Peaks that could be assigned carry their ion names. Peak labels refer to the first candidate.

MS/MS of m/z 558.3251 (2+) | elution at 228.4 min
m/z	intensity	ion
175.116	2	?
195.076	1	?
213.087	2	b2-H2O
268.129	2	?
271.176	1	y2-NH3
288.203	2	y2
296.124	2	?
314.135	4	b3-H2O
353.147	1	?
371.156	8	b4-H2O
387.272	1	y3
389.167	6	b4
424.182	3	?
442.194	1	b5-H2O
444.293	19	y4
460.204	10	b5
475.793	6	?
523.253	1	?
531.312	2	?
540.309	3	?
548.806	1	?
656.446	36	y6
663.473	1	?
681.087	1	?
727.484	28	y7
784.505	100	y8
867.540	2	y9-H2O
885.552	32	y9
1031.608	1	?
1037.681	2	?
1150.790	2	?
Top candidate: [Acetyl]-STTGAVLGVIR (99%)
Calculated monoisotopic mass: 1114.6346 Da | Precursor mass error: +0.9 ppm | Intensity explained: 89% | Species: Physcomitrium patens

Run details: The sample analysed here came from Physcomitrium patens. Enzyme: trypsin. Tandem mass spectra were obtained on LTQ Orbitrap Velos.